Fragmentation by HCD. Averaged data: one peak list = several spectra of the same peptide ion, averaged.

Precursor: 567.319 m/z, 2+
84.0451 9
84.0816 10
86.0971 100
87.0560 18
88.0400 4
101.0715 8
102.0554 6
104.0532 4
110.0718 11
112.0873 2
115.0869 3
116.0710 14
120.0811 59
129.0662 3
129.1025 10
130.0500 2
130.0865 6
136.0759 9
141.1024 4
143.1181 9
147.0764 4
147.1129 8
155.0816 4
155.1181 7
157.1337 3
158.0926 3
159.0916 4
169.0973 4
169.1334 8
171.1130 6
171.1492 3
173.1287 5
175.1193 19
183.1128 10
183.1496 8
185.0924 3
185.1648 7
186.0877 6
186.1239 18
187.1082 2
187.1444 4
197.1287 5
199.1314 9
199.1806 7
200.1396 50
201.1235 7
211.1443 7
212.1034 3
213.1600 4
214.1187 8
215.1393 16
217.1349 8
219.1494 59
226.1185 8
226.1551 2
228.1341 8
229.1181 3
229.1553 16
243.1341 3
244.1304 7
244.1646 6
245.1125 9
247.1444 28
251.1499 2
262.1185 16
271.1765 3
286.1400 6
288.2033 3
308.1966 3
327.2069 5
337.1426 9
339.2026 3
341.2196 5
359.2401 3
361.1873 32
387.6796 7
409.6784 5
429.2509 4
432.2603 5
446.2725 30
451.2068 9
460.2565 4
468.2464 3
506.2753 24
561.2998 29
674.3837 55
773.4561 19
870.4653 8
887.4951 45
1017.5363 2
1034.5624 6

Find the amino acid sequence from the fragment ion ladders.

In neutral form, the 2+ precursor at m/z 567.319 has a mass of 1132.623 Da.

y series from the C-terminal end, starting value H2O + H+ (19.018):
y1 175.1193: +156.1015 = R
y2 288.2033: +113.0840 = L/I
y3 359.2401: +71.0368 = A
y4 446.2725: +87.0324 = S
y5 561.2998: +115.0273 = D
y6 674.3837: +113.0839 = L/I
y7 773.4561: +99.0724 = V
y8 887.4951: +114.0390 = N
y9 1034.5624: +147.0673 = F
Last y ion to MH+: 99.07 = V

b ions in order from the N-terminus, measured from a proton (1.007):
b2 247.1444: +246.1371 = maybe F + V; order not shown
b3 361.1873: +114.0429 = N
b4 460.2565: +99.0692 = V

Record: peptide VFNVIDSALR, matched; mass 1132.624 Da, calculated. The masses do not tell L from I, so that choice is not read from the ladders.

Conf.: 99%
Fragment assignments: 175.12 (y1), 288.20 (y2), 359.24 (y3), 446.27 (y4), 561.30 (y5), 674.38 (y6), 773.46 (y7), 887.50 (y8), 1034.56 (y9), 247.14 (b2), 361.19 (b3), 460.26 (b4), 158.09 (y1-NH3), 271.18 (y2-NH3), 429.25 (y4-NH3), 870.47 (y8-NH3), 1017.54 (y9-NH3), 219.15 (a2), 432.26 (a4), 185.16 (VI-CO internal), 186.12 (NV-CO internal), 201.12 (ID-CO internal), 213.16 (VI internal), 214.12 (NV internal), 229.12 (ID internal), 262.12 (FN internal), 327.21 (NVI internal), 86.10 (immonium L/I), 87.06 (immonium N), 88.04 (immonium D), 112.09 (immonium R-NH3), 120.08 (immonium F)